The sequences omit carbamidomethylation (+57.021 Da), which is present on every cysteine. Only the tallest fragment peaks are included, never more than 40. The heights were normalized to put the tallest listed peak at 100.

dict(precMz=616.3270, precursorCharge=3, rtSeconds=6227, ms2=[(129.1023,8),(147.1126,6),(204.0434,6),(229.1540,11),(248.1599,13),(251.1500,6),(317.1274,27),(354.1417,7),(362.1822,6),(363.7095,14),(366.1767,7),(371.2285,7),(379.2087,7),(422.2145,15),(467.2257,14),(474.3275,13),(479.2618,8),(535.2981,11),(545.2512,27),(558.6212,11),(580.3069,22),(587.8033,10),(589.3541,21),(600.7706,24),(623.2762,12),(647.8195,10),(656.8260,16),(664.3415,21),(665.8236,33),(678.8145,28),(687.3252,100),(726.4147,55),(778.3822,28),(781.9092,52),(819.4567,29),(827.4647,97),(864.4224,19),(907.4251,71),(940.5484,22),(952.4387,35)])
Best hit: [+43.0058]-LQHLENELTHDIITK (80%)
Precursor neutral mass: 1845.959 Da
Fragment matches:
687.3252 → b11++
827.4647 → y7+
907.4251 → b7+
726.4147 → y6+
781.9092 → y13++
778.3822 → b6+
678.8145 → b11-NH3++
940.5484 → y8+
664.3415 → b5+
589.3541 → y5+
422.2145 → b3+
363.7095 → y6++
467.2257 → int LTHD
474.3275 → y4+
248.1599 → y2+
229.1540 → y4-NH3++
535.2981 → b4+
129.1023 → a1+
479.2618 → int HDII
354.1417 → int THD
366.1767 → int HDI
379.2087 → int QHL
147.1126 → y1+
251.1500 → int HL

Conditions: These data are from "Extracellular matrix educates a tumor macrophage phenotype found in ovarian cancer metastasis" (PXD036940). The sample material stems from Homo sapiens. Decellularized tissue sections; ECM enriched, solubilized in 8 M urea, reduced, alkylated, Lys-C and trypsin digested; label-free nanoUPLC-MS/MS (Orbitrap), Mascot search. The digestion used trypsin. Instrument: Q Exactive.